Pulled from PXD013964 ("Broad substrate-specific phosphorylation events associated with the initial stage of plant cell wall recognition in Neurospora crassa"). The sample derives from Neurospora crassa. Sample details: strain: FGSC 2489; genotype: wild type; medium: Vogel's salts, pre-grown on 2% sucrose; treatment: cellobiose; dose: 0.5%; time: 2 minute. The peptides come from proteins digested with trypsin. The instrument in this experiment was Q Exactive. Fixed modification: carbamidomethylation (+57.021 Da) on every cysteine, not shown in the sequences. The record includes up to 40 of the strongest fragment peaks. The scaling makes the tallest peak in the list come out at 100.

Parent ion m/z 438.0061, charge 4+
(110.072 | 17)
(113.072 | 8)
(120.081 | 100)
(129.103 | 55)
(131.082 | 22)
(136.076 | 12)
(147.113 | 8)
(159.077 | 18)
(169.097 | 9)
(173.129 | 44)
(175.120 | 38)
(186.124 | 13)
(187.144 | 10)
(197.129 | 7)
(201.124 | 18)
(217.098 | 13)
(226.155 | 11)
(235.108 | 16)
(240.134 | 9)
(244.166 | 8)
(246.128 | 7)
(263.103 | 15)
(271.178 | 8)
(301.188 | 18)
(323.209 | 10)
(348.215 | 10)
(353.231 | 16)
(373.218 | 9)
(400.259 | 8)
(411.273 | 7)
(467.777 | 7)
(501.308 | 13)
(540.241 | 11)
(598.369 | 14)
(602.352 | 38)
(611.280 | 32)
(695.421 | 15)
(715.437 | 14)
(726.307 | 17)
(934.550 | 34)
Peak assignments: 175.120 [y1 +R], 373.218 [y3 +PT], 598.369 [y5 +PK], 695.421 [y6 +P], 348.215 [y6^2], 934.550 [y9 +PAA], 467.777 [y9^2], 159.077 [b2 +AS], 131.082 [a2], 244.166 [a3], 240.134 [internal-PAA], 323.209 [internal-PPK]
Putative peptide: ASITVTGGKPAAPPKPTR, 90%
Intensity explained: 26%
Neutral mass: 1747.995 Da